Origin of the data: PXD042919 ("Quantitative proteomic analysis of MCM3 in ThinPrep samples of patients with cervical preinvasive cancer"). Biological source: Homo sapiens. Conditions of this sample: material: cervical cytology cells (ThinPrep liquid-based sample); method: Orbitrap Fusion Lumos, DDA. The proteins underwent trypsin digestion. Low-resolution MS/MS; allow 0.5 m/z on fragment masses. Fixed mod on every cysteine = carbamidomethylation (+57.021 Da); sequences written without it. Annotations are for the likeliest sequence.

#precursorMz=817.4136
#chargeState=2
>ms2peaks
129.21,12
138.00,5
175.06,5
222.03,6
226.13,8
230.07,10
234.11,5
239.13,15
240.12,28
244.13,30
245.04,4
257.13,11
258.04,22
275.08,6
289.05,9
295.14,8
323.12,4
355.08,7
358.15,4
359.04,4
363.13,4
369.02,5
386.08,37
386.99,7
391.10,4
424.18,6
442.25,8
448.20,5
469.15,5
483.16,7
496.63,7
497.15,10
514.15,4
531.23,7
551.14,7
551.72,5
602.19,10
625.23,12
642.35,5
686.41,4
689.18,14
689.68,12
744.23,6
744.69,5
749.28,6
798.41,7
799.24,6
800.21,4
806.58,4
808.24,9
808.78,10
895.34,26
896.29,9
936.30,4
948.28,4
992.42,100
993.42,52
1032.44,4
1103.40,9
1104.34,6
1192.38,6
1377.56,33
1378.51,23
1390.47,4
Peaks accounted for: 226.13: y2-H2O+, 239.13: b2-H2O+, 240.12: b2-NH3+, 244.13: y2+, 257.13: b2+, 424.18: y4-H2O+, 442.25: y4+, 448.20: y8++, 496.63: y9++, 497.15: b4-NH3+, 514.15: b4+, 551.72: y10-H2O++, 602.19: y5+, 625.23: b5-NH3+, 642.35: b5+, 689.18: y12++, 798.41: y7+, 808.24: p-H2O++, 895.34: y8+, 896.29: y8+ iso1, 992.42: y9+, 993.42: y9+ iso1, 1032.44: b9+, 1103.40: y10-NH3+, 1104.34: y10-NH3+ iso1, 1192.38: b10+, 1377.56: y12+, 1378.51: y12+ iso1, 1390.47: b12+
Proposed peptides:
  KQPCQPPPVCPTPK - secure
Molecular formula: C71H116N20O20S2
Explained intensity: 64%
Order taken from the database: K1-Q2, P3-C4, P8-V9, P11-T12, P13-K14